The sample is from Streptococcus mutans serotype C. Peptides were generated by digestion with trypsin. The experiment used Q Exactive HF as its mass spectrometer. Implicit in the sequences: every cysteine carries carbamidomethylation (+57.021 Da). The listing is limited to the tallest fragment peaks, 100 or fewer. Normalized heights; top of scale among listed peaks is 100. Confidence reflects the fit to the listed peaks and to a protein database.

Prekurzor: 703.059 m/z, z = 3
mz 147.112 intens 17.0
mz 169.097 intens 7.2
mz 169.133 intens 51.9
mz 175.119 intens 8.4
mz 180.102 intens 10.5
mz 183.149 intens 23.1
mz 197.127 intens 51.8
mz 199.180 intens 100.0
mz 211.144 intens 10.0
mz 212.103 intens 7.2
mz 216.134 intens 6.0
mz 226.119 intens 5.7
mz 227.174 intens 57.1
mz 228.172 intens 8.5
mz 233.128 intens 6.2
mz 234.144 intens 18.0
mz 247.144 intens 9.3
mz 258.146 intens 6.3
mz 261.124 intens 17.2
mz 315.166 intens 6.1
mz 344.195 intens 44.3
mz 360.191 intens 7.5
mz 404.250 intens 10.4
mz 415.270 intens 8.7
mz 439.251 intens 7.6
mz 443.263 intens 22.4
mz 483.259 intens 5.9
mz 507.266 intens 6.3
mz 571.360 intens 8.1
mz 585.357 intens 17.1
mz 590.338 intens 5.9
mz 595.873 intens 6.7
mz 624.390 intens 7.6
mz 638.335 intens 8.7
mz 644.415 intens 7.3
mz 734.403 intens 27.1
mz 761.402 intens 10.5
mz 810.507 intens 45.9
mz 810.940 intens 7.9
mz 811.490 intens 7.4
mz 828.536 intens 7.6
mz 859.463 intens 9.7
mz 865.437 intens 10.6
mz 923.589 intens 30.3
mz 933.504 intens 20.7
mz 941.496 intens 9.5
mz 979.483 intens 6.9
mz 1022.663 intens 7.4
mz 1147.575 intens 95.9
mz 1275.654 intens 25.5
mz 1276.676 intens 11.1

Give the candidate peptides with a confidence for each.
1. LIYPVFVKPANMGSSVGISK 99%

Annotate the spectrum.
147.112 y1, 169.097 internal-PA, 169.133 internal-PV-28, 197.127 internal-PV, 199.180 a2, 216.134 y2-18, 227.174 b2, 233.128 internal-YP-28, 234.144 y2, 247.144 internal-VF, 258.146 internal-GIS, 261.124 internal-YP, 344.195 internal-PVF, 360.191 internal-YPV, 404.250 y4, 443.263 internal-PVFV, 571.360 internal-PVFVK, 638.335 y13^2, 734.403 y8, 761.402 y15^2, 810.940 y16^2, 859.463 y17^2, 865.437 y9, 979.483 y10, 1147.575 y12, 1275.654 y13

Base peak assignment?
m/z 199.180 is due to a2, that is, the first 2 residues (LI), charge 1+, minus CO.

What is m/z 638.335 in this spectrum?
m/z 638.335 represents y13^2, namely the last 13 residues (KPANMGSSVGISK), charge 2+.

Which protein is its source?
D-alanine--D-alanine ligase (ddl, P95803), residues 166 to 185.